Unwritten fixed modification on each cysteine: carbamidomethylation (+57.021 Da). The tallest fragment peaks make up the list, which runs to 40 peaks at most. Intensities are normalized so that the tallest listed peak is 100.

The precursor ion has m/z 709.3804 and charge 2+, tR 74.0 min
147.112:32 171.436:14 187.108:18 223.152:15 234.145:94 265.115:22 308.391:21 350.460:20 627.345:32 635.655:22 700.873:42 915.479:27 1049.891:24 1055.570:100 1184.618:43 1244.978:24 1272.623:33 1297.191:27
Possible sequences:
  RVEIEITVDESK: 90%
Modified residues: none | Error: +0.2 ppm | Matched intensity: 56% | Backbone bonds with an ion: 4 of 11 | Residues whose order the peaks leave open: R1-E5, I6-D9
Marked peaks:
| m/z | ion |
|---|---|
| 147.112 | y1 |
| 234.145 | y2 |
| 627.345 | b5 |
| 1055.570 | b9 |
| 1184.618 | b10 |
| 700.873 | p-NH3(2+) |

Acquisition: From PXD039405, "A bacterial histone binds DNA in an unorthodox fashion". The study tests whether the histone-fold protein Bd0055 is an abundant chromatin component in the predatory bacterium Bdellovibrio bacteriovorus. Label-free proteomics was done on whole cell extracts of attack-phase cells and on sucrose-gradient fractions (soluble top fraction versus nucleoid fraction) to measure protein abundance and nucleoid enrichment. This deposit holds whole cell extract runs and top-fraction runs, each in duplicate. The sample: organism: Bdellovibrio bacteriovorus; material: cells; extract: whole cell extract; method: Q Exactive, HCD, 120 min gradient. The sample was digested using trypsin. Fragmentation type: HCD.